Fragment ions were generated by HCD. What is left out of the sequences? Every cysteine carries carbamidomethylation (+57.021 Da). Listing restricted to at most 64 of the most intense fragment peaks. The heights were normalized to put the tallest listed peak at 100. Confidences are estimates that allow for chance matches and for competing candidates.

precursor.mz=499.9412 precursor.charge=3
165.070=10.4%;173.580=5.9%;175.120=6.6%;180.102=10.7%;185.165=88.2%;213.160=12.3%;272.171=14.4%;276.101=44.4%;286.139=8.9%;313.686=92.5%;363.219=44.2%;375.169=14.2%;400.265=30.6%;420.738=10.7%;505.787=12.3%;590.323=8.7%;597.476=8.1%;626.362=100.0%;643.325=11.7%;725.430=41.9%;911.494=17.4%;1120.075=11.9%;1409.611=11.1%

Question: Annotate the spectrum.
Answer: y1 +R = 175.12, y2 +P = 272.17, y3 +K = 400.27, y5 +PE = 626.36, y5²⁺ = 313.69, y6 +V = 725.43, y6²⁺ = 363.22, y7²⁺ +D = 420.74, y8 +A = 911.49, y9²⁺ +V = 505.79, y11²⁺ +M[+15.9949]Q = 643.33, b2 +VI = 213.16, a2 = 185.17, internal M[+15.9949]Q = 276.10, internal VAD = 286.14, internal M[+15.9949]QV = 375.17

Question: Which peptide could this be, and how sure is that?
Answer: VIM[+15.9949]QVADVPEKPR
Probability correct: 0.99
Other candidates: none found

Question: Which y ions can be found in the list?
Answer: y1, y2, y3, y5, y6, y7, y8, y9 and y11.

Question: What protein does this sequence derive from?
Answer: Zinc finger protein 511 (ZNF511, Q8NB15), residues 64 to 76.